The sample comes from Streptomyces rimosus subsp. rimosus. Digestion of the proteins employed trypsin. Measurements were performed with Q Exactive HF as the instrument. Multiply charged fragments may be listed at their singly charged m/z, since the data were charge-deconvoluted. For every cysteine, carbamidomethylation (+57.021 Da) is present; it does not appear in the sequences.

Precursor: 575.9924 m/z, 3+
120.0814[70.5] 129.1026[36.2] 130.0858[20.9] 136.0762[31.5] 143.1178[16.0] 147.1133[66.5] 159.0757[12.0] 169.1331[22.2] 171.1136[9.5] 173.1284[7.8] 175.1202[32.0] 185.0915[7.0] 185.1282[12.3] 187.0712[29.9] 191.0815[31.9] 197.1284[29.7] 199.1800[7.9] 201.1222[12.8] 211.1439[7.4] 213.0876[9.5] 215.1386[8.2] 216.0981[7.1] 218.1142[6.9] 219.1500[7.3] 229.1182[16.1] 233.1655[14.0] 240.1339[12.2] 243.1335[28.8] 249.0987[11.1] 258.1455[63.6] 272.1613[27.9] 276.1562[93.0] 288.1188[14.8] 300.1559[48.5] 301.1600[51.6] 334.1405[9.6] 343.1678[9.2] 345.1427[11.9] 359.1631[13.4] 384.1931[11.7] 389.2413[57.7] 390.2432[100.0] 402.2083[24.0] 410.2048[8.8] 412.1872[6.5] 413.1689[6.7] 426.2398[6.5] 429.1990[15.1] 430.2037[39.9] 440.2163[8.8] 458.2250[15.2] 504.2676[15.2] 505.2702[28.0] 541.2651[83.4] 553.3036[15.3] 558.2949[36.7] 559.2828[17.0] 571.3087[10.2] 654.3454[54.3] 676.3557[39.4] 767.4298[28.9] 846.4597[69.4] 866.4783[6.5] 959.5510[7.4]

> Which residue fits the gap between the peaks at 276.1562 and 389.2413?
For a gap of 113.0851, the match is leucine or isoleucine (L/I), with residue mass 113.0841.

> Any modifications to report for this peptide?
No, nothing to report.

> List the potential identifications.
1) PVTQDILIGLTADLEK: confident, 99%

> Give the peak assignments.
276.1562 → y2
541.2651 → b5
846.4597 → y8
147.1133 → y1
258.1455 → y2-H2O
389.2413 → y3
654.3454 → b6
300.1559 → int(ADL)
676.3557 → y6
129.1026 → y1-H2O
187.0712 → int(AD)
197.1284 → b2
767.4298 → b7
243.1335 → int(LE)
272.1613 → int(GLT)
169.1331 → a2
130.0858 → y1-NH3
229.1182 → int(DI)
143.1178 → int(IG-CO)
458.2250 → int(TQDI)
504.2676 → y4
429.1990 → int(ADLE)
288.1188 → int(TAD)
201.1222 → int(VT)
159.0757 → int(AD-CO)
345.1427 → int(TQD)
171.1136 → int(IG)
215.1386 → int(LT)
173.1284 → int(VT-CO)
959.5510 → y9
426.2398 → b4

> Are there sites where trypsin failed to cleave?
No site was missed.

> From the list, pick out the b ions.
b2, b4, b5, b6 and b7.

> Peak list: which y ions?
y1, y2, y3, y4, y6, y8 and y9.